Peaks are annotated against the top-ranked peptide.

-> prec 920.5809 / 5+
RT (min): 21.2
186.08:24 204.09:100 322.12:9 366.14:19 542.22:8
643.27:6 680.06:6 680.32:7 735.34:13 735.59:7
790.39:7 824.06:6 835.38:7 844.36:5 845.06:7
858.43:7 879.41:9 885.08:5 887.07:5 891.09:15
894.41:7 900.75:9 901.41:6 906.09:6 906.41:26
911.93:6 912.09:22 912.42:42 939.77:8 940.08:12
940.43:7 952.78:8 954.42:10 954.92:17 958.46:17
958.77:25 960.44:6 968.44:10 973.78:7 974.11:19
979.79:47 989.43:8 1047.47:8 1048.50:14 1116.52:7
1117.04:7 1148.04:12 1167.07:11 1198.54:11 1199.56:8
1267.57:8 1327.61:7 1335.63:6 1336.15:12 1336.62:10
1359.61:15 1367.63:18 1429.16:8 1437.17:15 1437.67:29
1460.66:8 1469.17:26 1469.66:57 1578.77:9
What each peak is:
835.38 y7
1048.50 y9 +GR
1578.77 y13
989.43 y16²⁺ +HM[Oxidation]D
1148.04 y19²⁺ +GFL
1198.54 y20²⁺ +T
845.06 y21³⁺ +H
894.41 b8
912.42 y15-NH3²⁺
322.12 b3-NH3
186.08 HexNAc-H2O
204.09 HexNAc
366.14 HexHexNAc
912.09 Y0³⁺
979.79 Y1³⁺
1047.47 Y2³⁺
1367.63 Y0²⁺
1469.17 Y1²⁺
1469.66 Y1²⁺ isotope
Ranking:
1. SN[Glycan:HexNAc2Hex9]HTGFLHM[Oxidation]DC[Carbamidomethyl]EIKGRPC[Carbamidomethyl]C[Carbamidomethyl]IGTK (high)
Monoisotopic mass: 4597.8585 Da; Error: +2.1 ppm; Explained intensity: 50%; From protein: Inactive rhomboid protein 2 (RHBDF2, Q6PJF5)

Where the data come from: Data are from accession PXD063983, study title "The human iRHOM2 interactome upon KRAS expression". In terms of species, the sample is from Homo sapiens. Recorded for this sample: material: cells (anti-HA immunoprecipitate); genotype: HA-iRhom2 wild type; treatment: GFP control; medium: DMEM high glucose with 10% FBS; extract: anti-HA pull-down, on-bead tryptic digest. Proteolysis: trypsin. Instrument: Q Exactive; fragmentation: HCD.